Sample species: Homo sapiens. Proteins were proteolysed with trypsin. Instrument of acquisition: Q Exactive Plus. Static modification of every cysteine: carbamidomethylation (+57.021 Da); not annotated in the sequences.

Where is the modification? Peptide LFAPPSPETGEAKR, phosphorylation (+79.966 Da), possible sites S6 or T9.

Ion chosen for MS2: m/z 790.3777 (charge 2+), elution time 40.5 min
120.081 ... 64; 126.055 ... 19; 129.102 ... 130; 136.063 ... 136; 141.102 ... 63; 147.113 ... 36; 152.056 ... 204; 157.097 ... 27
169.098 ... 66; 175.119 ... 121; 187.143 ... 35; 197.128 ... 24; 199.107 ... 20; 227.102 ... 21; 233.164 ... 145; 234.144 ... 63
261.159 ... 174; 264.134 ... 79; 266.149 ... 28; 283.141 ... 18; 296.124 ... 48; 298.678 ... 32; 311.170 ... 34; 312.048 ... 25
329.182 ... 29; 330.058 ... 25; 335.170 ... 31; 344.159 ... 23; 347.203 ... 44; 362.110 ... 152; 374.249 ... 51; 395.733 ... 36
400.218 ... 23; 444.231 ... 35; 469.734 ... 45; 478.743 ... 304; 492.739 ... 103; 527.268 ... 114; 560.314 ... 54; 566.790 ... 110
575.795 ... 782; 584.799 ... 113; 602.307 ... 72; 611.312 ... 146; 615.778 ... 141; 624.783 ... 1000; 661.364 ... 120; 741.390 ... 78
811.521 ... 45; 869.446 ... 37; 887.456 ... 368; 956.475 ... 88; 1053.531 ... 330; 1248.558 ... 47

The modified site is S6, giving LFAPPS[+79.9663]PETGEAKR. For y_8++ at 444.231, y_6+ at 661.364 and y_8+ at 887.456, S6 gives a match and placement on T9 gives none.

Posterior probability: 0.99
Peak identities: 624.783 [y_11++]; 575.795 [y_11-H3PO4++]; 887.456 [y_8+]; 1053.531 [y_10-H3PO4+]; 478.743 [y_9-H3PO4++]; 261.159 [b_2+]; 362.110 [PPS[+79.9663] internal]; 611.312 [y_12-H3PO4++]; 233.164 [a_2+]; 615.778 [y_11-H2O++]; 175.119 [y_1+]; 661.364 [y_6+]; 527.268 [y_10-H3PO4++]; 956.475 [y_9-H3PO4+]; 741.390 [parent-H3PO4++]; 169.098 [AP internal]; 120.081 [immonium F]; 141.102 [AP-CO internal]; 560.314 [y_5+]; 374.249 [y_3+]; 1248.558 [y_11+]; 869.446 [y_8-H2O+]; 444.231 [y_8++]; 311.170 [EAK-H2O internal]; 329.182 [EAK internal]; 266.149 [APP internal]; 227.102 [PE internal]; 199.107 [PE-CO internal]